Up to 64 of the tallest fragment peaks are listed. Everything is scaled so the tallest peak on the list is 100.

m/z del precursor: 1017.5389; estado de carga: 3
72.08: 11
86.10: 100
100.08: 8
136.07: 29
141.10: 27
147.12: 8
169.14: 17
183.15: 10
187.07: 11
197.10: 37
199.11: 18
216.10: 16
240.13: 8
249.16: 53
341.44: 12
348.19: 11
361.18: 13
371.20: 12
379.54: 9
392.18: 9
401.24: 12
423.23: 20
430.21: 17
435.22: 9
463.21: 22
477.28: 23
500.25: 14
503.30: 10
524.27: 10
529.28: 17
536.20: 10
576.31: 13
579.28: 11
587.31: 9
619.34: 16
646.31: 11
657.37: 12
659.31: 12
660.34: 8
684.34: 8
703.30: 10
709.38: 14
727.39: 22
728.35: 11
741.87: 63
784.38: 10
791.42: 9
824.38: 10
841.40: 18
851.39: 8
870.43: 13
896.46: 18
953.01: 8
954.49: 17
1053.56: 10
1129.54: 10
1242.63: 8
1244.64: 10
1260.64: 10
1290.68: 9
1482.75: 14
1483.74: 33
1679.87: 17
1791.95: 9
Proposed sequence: YIADLAGNTNIILPVPAFNVINGGSHAGNK
Match confidence: probable
Modifications: none
Chemical formula: C137H216N38O41
Bonds covered: 11 of 29
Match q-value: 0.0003
Protein match: Enolase (LOC552678, A0A7M7SRI2)
Species: Apis mellifera
Peak labels:
- 86.10: Imm-L/I
- 741.87: y15^2+
- 249.16: a2
- 136.07: Imm-Y
- 463.21: b4
- 896.46: y18^2+
- 841.40: y9
- 430.21: internal PAFN
- 529.28: internal PAFNV
- 954.49: y10
- 216.10: internal NT
- 1482.75: y15
- 576.31: b5
- 371.20: y4-H2O
- 348.19: b3
- 72.08: Imm-V
- 187.07: internal AD
- 1129.54: b11-NH3
- 824.38: y9-NH3
- 1053.56: y11
- 791.42: y16^2+
- 435.22: a4
- 1791.95: y18
- 684.34: y14-H2O^2+
- 953.01: y19^2+
- 1242.63: b12-NH3
- 147.12: y1

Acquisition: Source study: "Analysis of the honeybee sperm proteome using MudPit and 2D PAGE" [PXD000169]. Sample: Apis mellifera. Sample conditions: material: sperm; time: adult male, 2-3 weeks after emergence; method: MudPIT, strong cation exchange then C18, Agilent QTOF. The digestion used trypsin.